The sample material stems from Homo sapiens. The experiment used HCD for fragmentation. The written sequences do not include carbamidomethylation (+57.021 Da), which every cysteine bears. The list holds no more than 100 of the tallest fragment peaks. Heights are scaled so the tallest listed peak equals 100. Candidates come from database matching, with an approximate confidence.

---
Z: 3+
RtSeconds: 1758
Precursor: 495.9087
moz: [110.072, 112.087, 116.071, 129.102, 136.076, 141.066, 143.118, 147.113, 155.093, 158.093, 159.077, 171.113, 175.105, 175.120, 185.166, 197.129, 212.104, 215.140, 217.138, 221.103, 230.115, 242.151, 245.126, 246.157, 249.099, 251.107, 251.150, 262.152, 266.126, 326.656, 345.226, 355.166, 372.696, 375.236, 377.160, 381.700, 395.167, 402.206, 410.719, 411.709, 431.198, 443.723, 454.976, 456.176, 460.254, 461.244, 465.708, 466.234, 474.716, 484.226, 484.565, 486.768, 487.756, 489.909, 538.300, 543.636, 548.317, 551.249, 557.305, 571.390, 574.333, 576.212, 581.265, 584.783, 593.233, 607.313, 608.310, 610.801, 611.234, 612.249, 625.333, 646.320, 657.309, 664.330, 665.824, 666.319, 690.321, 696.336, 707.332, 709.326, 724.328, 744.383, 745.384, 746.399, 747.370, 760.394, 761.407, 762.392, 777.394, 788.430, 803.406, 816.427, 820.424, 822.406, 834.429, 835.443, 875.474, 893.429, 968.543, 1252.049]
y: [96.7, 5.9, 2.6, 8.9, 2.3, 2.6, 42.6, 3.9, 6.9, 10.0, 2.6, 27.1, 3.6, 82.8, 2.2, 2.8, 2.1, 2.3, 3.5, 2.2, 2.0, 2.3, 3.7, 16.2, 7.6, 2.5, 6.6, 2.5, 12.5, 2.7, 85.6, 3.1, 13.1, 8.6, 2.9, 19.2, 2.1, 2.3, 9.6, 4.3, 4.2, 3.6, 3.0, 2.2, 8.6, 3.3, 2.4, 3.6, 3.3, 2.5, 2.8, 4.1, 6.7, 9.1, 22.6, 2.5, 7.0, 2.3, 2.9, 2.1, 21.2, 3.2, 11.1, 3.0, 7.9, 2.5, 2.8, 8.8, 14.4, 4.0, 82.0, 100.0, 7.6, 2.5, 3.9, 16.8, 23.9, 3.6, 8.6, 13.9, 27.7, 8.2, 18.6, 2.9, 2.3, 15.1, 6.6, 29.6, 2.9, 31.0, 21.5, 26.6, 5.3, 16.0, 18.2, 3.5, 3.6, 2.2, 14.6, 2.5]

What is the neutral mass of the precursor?
1484.704 Da = 3 × (m/z − 1.00728).

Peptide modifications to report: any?
Negative.

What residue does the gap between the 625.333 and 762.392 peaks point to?
That is a gap of 137.059, so it matches histidine (H) (residue mass 137.059).

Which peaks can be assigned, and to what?
y1 (175.120), y2 (262.152), y3 (375.236), y4 (538.300), y5 (625.333), y6 (762.392), y6++ (381.700), y7 (875.474), y10++ (610.801), b2 (266.126), b3 (395.167), b6 (724.328), b7++ (431.198), b8++ (474.716), y1-NH3 (158.093), y2-NH3 (245.126), y5-NH3 (608.310), y6-H2O (744.383), y6-H2O++ (372.696), y11-H2O++ (665.824), y11-NH3++ (666.319), b2-NH3 (249.099), b3-H2O (377.160), b5-H2O (593.233), b8-H2O++ (465.708), a6 (696.336), precursor-H2O+++ (489.909), LH internal (251.150), immonium H (110.072), immonium R-NH3 (112.087), immonium Y (136.076)

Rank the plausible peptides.
HQESELHSYLSR - 0.99